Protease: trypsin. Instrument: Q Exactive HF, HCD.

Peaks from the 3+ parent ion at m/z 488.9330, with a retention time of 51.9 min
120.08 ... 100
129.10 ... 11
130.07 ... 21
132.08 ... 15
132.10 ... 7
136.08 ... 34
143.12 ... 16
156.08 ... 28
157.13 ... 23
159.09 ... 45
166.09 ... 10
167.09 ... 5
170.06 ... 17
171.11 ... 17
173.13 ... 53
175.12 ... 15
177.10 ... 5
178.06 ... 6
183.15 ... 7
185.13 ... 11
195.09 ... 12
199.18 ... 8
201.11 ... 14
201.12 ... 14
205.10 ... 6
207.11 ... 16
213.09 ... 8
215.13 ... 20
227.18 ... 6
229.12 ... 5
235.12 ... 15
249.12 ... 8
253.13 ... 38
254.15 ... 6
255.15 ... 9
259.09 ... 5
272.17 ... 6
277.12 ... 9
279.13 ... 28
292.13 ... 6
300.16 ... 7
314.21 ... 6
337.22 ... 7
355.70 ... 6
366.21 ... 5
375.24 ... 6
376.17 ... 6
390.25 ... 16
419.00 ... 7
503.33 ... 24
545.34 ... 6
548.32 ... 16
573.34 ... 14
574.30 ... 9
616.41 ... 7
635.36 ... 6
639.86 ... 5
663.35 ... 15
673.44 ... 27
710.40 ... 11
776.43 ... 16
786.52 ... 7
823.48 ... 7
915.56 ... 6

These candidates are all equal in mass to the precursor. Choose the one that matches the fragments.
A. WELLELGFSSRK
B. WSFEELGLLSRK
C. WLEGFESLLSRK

Choose B, WSFEELGLLSRK. Counting the matched b and y ions gives 2 for A, 8 for B and 4 for C.

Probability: 0.99
Marked peaks: {"120.08": "imm. F", "159.09": "imm. W", "673.44": "y6", "503.33": "y4", "390.25": "y3", "129.10": "y1-H2O", "786.52": "y7", "300.16": "int. ELG", "616.41": "y5", "337.22": "y6++", "915.56": "y8", "314.21": "int. LLS", "639.86": "y11++"}